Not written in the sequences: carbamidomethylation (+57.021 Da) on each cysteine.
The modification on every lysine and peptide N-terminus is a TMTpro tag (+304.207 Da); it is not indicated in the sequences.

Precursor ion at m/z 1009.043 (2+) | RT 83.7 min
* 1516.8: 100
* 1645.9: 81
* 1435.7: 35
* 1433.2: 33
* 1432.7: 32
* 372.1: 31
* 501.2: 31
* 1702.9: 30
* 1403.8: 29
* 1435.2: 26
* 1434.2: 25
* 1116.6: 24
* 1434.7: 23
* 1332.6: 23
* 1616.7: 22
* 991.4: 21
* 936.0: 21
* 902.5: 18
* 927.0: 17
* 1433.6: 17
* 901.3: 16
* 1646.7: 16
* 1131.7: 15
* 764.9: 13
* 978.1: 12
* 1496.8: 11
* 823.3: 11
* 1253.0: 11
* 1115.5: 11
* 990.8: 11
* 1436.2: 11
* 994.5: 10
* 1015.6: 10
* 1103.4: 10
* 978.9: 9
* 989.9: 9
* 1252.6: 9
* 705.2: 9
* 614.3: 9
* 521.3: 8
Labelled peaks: 372.1 y4+, 501.2 y5+ +E, 614.3 y6+ +I, 901.3 y9+ +SEA, 1115.5 y11+ +LT, 902.5 b6+, 1015.6 b7+ +L, 1116.6 b8+ +T, 1332.6 b10+ +SE, 1403.8 b11+ +A, 1516.8 b12+ +I, 1645.9 b13+ +E, 1702.9 b14+ +G, 1646.7 b13+ 13C
Possible peptides:
* EINAGLLTSEAIEGPAQ | 99%
Molecular formula: C81[13C]7H146N20[15N]2O31
Monoisotopic mass: 2016.0700 Da
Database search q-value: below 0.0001
Species: Streptomyces formicae
Measured neutral mass: 2016.071 Da
Residues the ladder does not order: E1-L6, S9-E10, P15-Q17

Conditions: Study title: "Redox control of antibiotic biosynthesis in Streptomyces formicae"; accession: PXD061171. This sample is of Streptomyces formicae origin. The sample: material: whole-cell biomass; medium: SFM agar; time: 5 days growth. The proteins underwent trypsin digestion. The instrument in this experiment was Orbitrap Eclipse; ions were fragmented by CID. MS2 resolution: low (0.5 m/z tolerance).